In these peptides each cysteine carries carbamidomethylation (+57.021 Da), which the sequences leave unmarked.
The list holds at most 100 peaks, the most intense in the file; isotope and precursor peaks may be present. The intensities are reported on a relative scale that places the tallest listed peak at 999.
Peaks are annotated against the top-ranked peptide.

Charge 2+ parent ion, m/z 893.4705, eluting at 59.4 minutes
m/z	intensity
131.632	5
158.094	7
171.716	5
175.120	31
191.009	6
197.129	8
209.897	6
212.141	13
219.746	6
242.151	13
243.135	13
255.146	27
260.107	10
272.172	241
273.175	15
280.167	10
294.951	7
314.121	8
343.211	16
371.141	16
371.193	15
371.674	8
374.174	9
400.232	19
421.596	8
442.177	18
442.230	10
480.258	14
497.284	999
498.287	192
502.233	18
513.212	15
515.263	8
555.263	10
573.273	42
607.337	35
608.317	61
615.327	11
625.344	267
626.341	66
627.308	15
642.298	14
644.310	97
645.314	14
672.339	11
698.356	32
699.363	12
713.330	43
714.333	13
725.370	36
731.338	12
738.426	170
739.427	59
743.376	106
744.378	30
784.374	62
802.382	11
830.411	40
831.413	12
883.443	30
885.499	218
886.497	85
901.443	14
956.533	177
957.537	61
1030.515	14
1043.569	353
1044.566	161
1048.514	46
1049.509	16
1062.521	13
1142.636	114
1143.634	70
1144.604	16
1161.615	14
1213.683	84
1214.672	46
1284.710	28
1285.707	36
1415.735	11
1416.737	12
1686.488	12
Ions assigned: 175.120: y1+, 272.172: y2+, 343.211: y3+, 400.232: y4+, 497.284: y5+, 625.344: y6+, 738.426: y7+, 885.499: y8+, 956.533: y9+, 1043.569: y10+, 1142.636: y11+, 1213.683: y12+, 607.337: y12++, 1284.710: y13+, 1415.735: y14+, 242.151: b3+, 371.193: b4+, 502.233: b5+, 573.273: b6+, 644.310: b7+, 743.376: b8+, 830.411: b9+, 901.443: b10+, 1048.514: b11+, 1161.615: b12+, 158.094: y1-NH3+, 255.146: y2-NH3+, 480.258: y5-NH3+, 608.317: y6-NH3+, 555.263: b6-H2O+, 725.370: b8-H2O+, 883.443: b10-H2O+, 1030.515: b11-H2O+, 243.135: int. LE, 374.174: int. LEM, 273.175: y2+ iso1, 498.287: y5+ iso1, 626.341: y6+ iso1, 645.314: b7+ iso1, 739.427: y7+ iso1, 744.378: b8+ iso1, 831.413: b9+ iso1, 886.497: y8+ iso1, 957.537: y9+ iso1, 1044.566: y10+ iso1, 1049.509: b11+ iso1, 1143.634: y11+ iso1, 1285.707: y13+ iso1, 1416.737: y14+ iso1
ID: GALEMAAVSAFLQPGAPR (secure)
PTMs: none
From protein: Trafficking protein particle complex subunit 8 (TRAPPC8, Q9Y2L5)
Protein positions: 461-478
Observed mass: 1784.926 Da

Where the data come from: The sample was taken from Homo sapiens. Fragmentation used: HCD.